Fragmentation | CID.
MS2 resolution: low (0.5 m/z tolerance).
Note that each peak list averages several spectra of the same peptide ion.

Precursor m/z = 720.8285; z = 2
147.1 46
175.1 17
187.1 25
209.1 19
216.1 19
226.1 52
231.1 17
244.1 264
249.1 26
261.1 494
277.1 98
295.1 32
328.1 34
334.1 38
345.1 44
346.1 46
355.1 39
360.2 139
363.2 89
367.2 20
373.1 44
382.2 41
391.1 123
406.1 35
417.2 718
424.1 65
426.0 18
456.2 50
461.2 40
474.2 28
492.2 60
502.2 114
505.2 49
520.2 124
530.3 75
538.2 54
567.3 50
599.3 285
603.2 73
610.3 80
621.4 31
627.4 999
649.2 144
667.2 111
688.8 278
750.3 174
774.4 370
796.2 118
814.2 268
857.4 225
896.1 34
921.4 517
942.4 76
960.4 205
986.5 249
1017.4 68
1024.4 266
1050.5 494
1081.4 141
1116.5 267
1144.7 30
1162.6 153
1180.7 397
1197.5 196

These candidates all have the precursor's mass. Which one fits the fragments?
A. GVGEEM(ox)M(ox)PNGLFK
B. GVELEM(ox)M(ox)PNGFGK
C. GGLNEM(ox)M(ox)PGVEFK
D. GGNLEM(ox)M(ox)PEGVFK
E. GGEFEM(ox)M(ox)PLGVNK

Candidate E: GGEFEM(ox)M(ox)PLGVNK. The number of matched b and y ions is 1 for A, 1 for B, 1 for C, 1 for D and 20 for E.

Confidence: 0.99
Peak identities: {"y(1)": 147.1, "a(3)": 216.1, "b(3)-H2O": 226.1, "b(3)": 244.1, "y(2)": 261.1, "y(3)": 360.2, "a(4)": 363.2, "b(4)-H2O": 373.1, "b(4)": 391.1, "y(4)": 417.2, "y(8)^2": 461.2, "a(5)": 492.2, "b(5)-H2O": 502.2, "b(5)": 520.2, "y(5)": 530.3, "y(10)^2": 599.3, "y(6)-NH3": 610.3, "y(6)": 627.4, "b(6)-H2O": 649.2, "b(6)": 667.2, "y(7)": 774.4, "b(7)-H2O": 796.2, "b(7)": 814.2, "y(8)": 921.4, "b(9)": 1024.4, "y(9)": 1050.5, "b(10)": 1081.4, "b(11)-H2O": 1162.6, "b(11)": 1180.7, "y(10)": 1197.5}